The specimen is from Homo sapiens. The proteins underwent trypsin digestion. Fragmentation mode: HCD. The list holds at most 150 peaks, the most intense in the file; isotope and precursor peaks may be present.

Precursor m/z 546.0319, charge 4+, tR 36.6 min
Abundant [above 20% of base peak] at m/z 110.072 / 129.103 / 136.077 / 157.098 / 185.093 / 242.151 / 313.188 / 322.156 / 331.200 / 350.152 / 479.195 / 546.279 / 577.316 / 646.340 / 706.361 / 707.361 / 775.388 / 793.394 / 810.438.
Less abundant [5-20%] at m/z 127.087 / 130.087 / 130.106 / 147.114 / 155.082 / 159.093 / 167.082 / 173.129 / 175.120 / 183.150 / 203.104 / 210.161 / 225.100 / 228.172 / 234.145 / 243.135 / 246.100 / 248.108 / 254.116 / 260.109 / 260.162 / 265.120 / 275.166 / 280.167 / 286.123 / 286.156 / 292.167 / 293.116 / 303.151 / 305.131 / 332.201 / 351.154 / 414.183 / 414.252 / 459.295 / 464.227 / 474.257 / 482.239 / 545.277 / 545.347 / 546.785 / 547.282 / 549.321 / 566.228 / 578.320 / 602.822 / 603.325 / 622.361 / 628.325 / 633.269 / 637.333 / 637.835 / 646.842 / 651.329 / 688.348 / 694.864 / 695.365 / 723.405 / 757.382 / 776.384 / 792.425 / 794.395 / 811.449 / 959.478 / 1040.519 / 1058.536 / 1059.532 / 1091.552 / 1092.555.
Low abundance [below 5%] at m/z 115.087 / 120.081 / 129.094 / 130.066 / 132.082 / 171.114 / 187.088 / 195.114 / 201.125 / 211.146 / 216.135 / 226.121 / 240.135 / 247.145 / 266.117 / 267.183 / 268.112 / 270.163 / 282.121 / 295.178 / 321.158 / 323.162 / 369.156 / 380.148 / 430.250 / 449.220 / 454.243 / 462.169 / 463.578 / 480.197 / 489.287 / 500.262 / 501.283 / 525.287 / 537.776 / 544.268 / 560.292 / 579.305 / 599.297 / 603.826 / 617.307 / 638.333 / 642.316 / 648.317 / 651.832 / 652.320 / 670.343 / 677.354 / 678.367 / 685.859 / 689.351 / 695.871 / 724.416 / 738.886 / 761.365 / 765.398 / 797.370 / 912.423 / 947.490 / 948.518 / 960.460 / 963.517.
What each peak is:
147.11  y1
234.15  y2
331.20  y3
459.30  y4
622.36  y5
723.41  y6
810.44  y7
947.49  y8
474.26  y8^2
1091.55  y10
602.82  y11^2
646.34  y12^2
694.86  y13^2
463.58  y13^3
228.17  b2
414.25  b3
577.32  b4
706.36  b5
793.39  b6
129.10  y1-18
130.09  y1-17
216.14  y2-18
313.19  y3-18
157.10  y3-18^2
792.43  y7-18
637.33  y12-18^2
685.86  y13-18^2
210.16  b2-18
211.15  b2-17
560.29  b4-17
688.35  b5-18
775.39  b6-18
959.48  b8-18
960.46  b8-17
549.32  a4
678.37  a5
765.40  a6
167.08  SP-18 internal
171.11  LG internal
173.13  SL-28 internal
185.09  SP internal
201.13  SL internal
225.10  SH internal
265.12  TY internal
282.12  GSH internal
286.16  VW internal
292.17  YK internal
293.12  YE internal
322.16  WY-28 internal
350.15  WY internal
369.16  GSHS internal
380.15  YES internal
449.22  VWY internal
479.20  WYE internal
566.23  WYES internal
110.07  Imm-H
136.08  Imm-Y
159.09  Imm-W
130.11  y1-18 13C
323.16  WY-28 internal 13C
332.20  y3 13C
351.15  WY internal 13C
480.20  WYE internal 13C
578.32  b4 13C
603.33  y11^2 13C
603.83  y11^2 13C2
637.84  y12-18^2 13C
638.33  y12-18^2 13C2
646.84  y12^2 13C
689.35  b5-18 13C
695.37  y13^2 13C
695.87  y13^2 13C2
707.36  b5 13C
794.40  b6 13C
811.45  y7 13C
1092.56  y10 13C
Hits:
1) KVWYESPSLGSHSTYKPSK, 99%
Chemical formula: C100H149N25O30
Calculated monoisotopic mass: 2180.0902 Da
Mass error: +3.8 ppm
Intensity explained: 68%
Backbone bonds with an ion: 16 of 18
Protein match: Putative ribosome-binding factor A, mitochondrial (RBFA, Q8N0V3)
Protein positions: 55-73
Protein's organism: Homo sapiens
Precursor neutral mass: 2180.098 Da
Order taken from the database: K1-V2, G10-S11